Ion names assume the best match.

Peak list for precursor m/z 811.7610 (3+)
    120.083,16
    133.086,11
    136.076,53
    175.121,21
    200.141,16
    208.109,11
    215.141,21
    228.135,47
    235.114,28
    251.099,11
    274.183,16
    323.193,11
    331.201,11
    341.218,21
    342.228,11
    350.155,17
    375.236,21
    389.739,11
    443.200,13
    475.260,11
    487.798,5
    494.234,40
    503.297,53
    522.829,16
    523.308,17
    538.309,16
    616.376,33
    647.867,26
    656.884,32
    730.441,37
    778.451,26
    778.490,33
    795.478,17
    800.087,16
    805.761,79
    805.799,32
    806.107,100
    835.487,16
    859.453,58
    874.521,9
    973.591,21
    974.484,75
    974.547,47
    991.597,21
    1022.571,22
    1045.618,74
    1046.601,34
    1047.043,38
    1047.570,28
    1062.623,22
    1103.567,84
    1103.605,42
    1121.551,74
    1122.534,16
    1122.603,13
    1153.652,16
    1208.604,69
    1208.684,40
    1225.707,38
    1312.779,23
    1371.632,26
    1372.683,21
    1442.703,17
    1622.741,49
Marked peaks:
* 175.121 = y1 +R
* 274.183 = y2 +V
* 375.236 = y3 +T
* 503.297 = y4 +Q
* 616.376 = y5 +L
* 859.453 = y7 +EN
* 974.484 = y8 +D
* 1121.551 = y9 +F
* 1208.604 = y10 +S
* 1371.632 = y11 +Y
* 1442.703 = y12 +A
* 1047.043 = y18^2+
* 1103.567 = y19^2+ +L
* 228.135 = b2 +QV
* 341.218 = b3 +L
* 795.478 = b7
* 991.597 = b9 +PV
* 1062.623 = b10 +A
* 1225.707 = b11 +Y
* 656.884 = b12^2+ +S
* 778.451 = b7-17
* 389.739 = b7-17^2+
* 874.521 = b8-18
* 973.591 = b9-18
* 487.798 = b9-17^2+
* 1045.618 = b10-17
* 522.829 = b10-18^2+
* 523.308 = b10-17^2+
* 1208.684 = b11-17
* 647.867 = b12-18^2+
* 200.141 = a2
* 805.761 = precursor-18^3+
* 806.107 = precursor-17^3+
* 120.083 = imm. F
* 136.076 = imm. Y
Top hit: QVLLNRAPVAYSFDENLQTVR (99%)
PTMs: none | Elemental formula: C108H173N31O33 | Monoisotopic mass: 2432.2812 Da | Error: -8.2 ppm | Share of listed intensity explained: 66% | Bond coverage: 14 of 20 | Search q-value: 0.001 | From protein: Glycosyl hydrolase, family 31 (X801_01528, A0A1S8X760) | Location: 638-658 | Organism: Opisthorchis viverrini

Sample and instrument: The sample is from Opisthorchis viverrini. Digestion of the proteins employed trypsin. The experiment used TripleTOF 6600 as its mass spectrometer.